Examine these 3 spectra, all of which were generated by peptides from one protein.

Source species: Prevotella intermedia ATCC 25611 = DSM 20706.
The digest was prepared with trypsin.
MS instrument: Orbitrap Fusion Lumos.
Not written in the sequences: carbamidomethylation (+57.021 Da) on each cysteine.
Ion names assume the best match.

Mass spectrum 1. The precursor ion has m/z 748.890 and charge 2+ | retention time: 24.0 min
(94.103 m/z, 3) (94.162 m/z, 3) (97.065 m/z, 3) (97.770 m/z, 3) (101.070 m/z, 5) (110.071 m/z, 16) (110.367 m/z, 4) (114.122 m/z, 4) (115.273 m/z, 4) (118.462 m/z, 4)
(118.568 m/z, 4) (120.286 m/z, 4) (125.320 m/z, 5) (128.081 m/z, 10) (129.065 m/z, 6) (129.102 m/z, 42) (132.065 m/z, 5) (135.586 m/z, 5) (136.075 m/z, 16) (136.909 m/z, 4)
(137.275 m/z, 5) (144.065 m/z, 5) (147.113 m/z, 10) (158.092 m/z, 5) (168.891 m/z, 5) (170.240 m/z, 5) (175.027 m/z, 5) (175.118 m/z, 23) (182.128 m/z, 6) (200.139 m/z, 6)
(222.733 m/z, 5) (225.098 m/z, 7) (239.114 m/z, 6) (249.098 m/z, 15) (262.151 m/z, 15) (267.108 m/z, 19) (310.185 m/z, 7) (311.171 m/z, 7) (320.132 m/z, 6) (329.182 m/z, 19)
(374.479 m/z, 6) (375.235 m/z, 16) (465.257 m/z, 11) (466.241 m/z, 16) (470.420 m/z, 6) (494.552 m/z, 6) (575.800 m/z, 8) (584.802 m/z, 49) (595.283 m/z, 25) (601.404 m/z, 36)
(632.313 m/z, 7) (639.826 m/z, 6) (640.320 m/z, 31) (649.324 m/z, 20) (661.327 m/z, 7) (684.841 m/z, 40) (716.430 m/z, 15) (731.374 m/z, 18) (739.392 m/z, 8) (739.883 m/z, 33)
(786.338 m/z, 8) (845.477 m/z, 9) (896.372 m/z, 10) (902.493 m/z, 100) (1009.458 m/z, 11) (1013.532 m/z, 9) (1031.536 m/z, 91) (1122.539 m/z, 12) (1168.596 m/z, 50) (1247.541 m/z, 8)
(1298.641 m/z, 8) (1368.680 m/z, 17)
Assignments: 110.071 imm(H), 158.092 y1-NH3+, 175.118 y1+, 182.128 b2-H2O+, 200.139 b2+, 239.114 int. Q[Deamidated]H-CO, 262.151 y2+, 267.108 int. Q[Deamidated]H, 311.171 b3-H2O+, 329.182 b3+, 375.235 y3+, 466.241 b4+, 575.800 y10-H2O++, 584.802 y10++, 595.283 b5+, 601.404 y5+, 640.320 y11-H2O++, 649.324 y11++, 684.841 y12++, 716.430 y6+, 739.883 precursor-H2O++, 845.477 y7+, 896.372 b8+, 902.493 y8+, 1009.458 b9+, 1013.532 y9-H2O+, 1031.536 y9+, 1122.539 b10+, 1168.596 y10+, 1368.680 y12+
Ranked matches:
* KAQ[Deamidated]HEGEDIIISR: almost certain, 99%

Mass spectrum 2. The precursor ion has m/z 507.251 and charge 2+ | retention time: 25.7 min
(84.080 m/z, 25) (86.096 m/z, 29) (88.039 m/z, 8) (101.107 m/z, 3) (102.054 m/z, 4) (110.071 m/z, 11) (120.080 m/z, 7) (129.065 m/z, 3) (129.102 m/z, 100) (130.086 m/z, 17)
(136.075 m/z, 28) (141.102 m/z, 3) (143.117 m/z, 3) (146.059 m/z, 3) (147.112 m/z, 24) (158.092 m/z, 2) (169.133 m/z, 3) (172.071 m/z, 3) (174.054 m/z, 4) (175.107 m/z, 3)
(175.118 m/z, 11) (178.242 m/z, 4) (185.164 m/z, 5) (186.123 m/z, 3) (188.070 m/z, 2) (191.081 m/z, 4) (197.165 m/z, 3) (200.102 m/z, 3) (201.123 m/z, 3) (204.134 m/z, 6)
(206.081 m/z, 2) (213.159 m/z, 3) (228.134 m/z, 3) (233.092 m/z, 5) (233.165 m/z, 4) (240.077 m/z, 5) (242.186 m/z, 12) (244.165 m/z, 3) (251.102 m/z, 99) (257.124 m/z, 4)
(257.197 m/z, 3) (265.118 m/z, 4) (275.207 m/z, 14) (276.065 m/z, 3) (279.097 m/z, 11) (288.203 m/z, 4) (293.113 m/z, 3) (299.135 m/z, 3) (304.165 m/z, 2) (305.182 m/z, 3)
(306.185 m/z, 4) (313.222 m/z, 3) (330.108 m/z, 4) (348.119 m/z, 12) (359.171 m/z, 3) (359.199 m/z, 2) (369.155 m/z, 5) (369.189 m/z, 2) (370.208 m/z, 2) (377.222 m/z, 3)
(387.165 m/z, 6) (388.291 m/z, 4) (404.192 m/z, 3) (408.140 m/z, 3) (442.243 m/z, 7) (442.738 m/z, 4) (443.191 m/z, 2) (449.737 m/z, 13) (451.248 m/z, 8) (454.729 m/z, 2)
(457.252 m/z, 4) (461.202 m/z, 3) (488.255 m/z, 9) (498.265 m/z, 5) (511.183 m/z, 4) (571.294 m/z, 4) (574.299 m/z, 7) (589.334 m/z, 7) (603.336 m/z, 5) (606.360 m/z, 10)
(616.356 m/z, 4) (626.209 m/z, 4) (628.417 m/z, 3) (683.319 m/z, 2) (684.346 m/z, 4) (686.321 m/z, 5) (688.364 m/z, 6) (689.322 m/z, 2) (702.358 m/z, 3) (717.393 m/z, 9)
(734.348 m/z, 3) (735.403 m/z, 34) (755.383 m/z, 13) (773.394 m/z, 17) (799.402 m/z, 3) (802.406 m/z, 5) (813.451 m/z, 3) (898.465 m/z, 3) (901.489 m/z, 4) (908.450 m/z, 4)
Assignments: 84.080 imm(K-NH3), 86.096 imm(L/I), 88.039 a1+, 101.107 imm(K), 102.054 imm(E), 129.102 y1-H2O+, 130.086 y1-NH3+, 136.075 imm(Y), 147.112 y1+, 251.102 a2+, 257.197 y2-H2O+, 275.207 y2+, 279.097 b2+, 359.199 y5-H2O++, 388.291 y3+, 408.140 b3+, 443.191 int. EW[Dioxidation]I-H2O, 449.737 y6++, 461.202 int. EW[Dioxidation]I, 511.183 int. YEW[Dioxidation], 589.334 y4-NH3+, 606.360 y4+, 626.209 b4+, 717.393 y5-H2O+, 735.403 y5+, 898.465 y6+
Ranked matches:
* DYEW[Dioxidation]IKK: highly likely, 90%

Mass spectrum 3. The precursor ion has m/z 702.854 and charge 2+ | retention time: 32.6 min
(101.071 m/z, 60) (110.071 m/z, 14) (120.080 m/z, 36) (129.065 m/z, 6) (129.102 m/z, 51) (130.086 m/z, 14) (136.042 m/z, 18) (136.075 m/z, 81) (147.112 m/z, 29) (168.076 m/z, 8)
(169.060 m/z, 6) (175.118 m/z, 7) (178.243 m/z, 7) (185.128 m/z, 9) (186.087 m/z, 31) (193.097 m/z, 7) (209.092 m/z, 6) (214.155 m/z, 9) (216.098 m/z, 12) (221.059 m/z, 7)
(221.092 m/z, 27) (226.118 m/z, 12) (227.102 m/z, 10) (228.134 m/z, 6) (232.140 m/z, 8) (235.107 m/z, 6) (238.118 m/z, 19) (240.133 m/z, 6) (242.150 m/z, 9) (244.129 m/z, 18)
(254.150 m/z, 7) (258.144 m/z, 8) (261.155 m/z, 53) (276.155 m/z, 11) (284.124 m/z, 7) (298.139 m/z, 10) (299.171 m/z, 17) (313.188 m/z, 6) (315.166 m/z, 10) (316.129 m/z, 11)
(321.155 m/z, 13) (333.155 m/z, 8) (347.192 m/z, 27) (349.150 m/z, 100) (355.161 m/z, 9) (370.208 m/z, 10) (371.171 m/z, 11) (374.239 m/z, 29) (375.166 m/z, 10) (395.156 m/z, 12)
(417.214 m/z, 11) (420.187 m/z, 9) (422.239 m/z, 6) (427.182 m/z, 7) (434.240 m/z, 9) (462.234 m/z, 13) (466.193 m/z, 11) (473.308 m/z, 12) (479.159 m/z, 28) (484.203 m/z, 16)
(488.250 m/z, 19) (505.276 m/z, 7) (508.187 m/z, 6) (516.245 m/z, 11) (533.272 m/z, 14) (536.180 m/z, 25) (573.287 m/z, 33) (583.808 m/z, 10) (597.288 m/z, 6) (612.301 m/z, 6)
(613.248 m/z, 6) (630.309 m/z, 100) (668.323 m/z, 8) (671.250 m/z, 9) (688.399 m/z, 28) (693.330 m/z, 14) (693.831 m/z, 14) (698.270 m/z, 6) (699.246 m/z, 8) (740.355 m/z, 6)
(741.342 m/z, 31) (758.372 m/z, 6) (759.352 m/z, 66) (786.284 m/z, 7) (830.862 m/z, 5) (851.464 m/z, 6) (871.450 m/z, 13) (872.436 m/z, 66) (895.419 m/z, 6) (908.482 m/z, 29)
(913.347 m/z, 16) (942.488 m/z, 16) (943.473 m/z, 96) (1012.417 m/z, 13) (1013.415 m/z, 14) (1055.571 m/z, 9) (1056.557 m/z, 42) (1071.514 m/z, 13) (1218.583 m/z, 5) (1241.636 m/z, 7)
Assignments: 101.071 imm(Q), 129.102 y1-H2O+, 130.086 y1-NH3+, 136.075 imm(Y), 147.112 y1+, 185.128 int. LA, 186.087 int. GQ, 193.097 a2+, 209.092 int. PE-H2O, 214.155 int. QL-CO, 221.092 b2+, 227.102 int. PE, 242.150 int. QL, 258.144 y2-H2O+, 276.155 y2+, 284.124 int. Q[Deamidated]GP, 298.139 int. PEA, 299.171 int. GQL, 313.188 int. QLA, 321.155 a3+, 347.192 y3+, 349.150 b3+, 355.161 int. GPEA, 370.208 int. GQLA, 371.171 y7-H2O++, 427.182 int. PEAE, 434.240 a4+, 462.234 b4+, 505.276 a5+, 516.245 b5-NH3+, 533.272 b5+, 573.287 y5+, 583.808 y11-H2O++, 612.301 y6-H2O+, 630.309 y6+, 741.342 y7-H2O+, 758.372 b7-NH3+, 759.352 y7+, 872.436 y8+, 943.473 y9+, 1056.557 y10+, 1241.636 y12+
Ranked matches:
* YGQLAIQ[Deamidated]GPEAEK: almost certain, 98%

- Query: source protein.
  Aminomethyltransferase (gcvT, A0A246ET92).

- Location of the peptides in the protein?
  DYEWIKK (121-127), YGQLAIQGPEAEK (143-155), KAQHEGEDIIISR (175-187).

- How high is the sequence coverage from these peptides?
  Residues covered: 33; residues in the protein: 361; coverage: 9%.